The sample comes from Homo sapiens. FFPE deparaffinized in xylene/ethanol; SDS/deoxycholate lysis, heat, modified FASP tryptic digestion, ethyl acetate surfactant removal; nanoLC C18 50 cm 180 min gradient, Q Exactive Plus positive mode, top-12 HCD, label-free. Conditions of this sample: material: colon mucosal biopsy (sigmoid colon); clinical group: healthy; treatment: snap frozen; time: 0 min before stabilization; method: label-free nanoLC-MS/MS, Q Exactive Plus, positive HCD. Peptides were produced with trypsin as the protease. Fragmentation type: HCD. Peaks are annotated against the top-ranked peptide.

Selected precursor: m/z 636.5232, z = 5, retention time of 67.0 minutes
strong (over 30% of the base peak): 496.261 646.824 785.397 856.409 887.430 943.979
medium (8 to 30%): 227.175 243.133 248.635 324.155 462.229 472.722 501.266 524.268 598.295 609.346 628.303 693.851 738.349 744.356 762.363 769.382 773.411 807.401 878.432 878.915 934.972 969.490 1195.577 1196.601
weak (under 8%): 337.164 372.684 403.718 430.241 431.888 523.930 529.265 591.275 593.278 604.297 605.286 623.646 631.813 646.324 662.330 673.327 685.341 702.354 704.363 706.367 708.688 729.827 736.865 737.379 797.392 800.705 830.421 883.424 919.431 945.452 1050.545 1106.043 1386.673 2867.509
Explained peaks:
496.26	y4+
248.64	y4++
609.35	y5+
769.38	y6+
856.41	y7+
969.49	y8+
1195.58	y10+
598.30	y10++
646.82	y11++
673.33	b6+
337.16	b6++
744.36	b7+
372.68	b7++
472.72	b9++
529.27	b10++
1386.67	b13+
693.85	b13++
887.43	b17++
943.98	b18++
737.38	b21+++
628.30	b12-H2O++
685.34	b13-NH3++
878.43	b17-H2O++
878.92	b17-NH3++
934.97	b18-H2O++
1196.60	b23-H2O++
243.13	int. EI
324.16	int. PPE
524.27	int. PPELS
Call: RKGDSEAEALSEIKDGSLPPELSC[Carbamidomethyl]IPSHR
Probability: 90%
Modifications: carbamidomethylation on C24 | Chemical formula: C133H220N40O48S | Theoretical neutral mass: 3177.5724 Da | Backbone bonds with an ion: 13 of 28 | Protein: FK506-binding protein 15 (FKBP15, Q5T1M5) | Protein positions: 1008-1036 | Species: Homo sapiens | Precursor neutral mass: 3177.580 Da | Order not fixed by the main ion series: R1-E6, E8-A9, S11-I13, K14-S17, P20-E21, P26-R29